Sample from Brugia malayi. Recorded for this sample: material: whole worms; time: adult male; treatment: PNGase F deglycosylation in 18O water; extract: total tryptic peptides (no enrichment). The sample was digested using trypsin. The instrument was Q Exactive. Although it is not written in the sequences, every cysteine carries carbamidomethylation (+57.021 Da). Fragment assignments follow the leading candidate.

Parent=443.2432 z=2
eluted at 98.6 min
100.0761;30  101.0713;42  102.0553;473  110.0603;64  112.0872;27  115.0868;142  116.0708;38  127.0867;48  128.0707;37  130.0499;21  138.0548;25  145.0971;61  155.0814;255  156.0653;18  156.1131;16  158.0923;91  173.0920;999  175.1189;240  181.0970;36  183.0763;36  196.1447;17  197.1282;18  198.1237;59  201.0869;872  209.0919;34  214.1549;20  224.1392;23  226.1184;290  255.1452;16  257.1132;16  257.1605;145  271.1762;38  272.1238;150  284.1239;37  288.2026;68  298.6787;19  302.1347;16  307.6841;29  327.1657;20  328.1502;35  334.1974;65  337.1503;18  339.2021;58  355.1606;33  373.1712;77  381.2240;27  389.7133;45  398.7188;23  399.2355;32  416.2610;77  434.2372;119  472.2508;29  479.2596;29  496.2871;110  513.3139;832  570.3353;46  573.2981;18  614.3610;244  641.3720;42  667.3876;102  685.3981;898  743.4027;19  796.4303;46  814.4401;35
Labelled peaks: 175.1189: y1; 288.2026: y2; 416.2610: y3; 513.3139: y4; 257.1605: y4++; 614.3610: y5; 307.6841: y5++; 685.3981: y6; 814.4401: y7; 201.0869: b2; 272.1238: b3; 373.1712: b4; 158.0923: y1-NH3; 271.1762: y2-NH3; 399.2355: y3-NH3; 496.2871: y4-NH3; 298.6787: y5-H2O++; 667.3876: y6-H2O; 334.1974: y6-H2O++; 796.4303: y7-H2O; 398.7188: y7-H2O++; 183.0763: b2-H2O; 355.1606: b4-H2O; 173.0920: a2; 434.2372: precursor-H2O++; 198.1237: int PQ-CO; 226.1184: int PQ; 284.1239: int EAT-H2O; 302.1347: int EAT; 327.1657: int TPQ; 339.2021: int PQL; 101.0713: immonium Q; 102.0553: immonium E; 112.0872: immonium R-NH3
Possible sequences:
  AEATPQLR - 0.99
Modified residues: none | Molecular formula: C37H64N12O13 | Theoretical neutral mass: 884.4716 Da | Explained intensity: 84% | Backbone bonds with an ion: 7 of 7 | Observed mass: 884.472 Da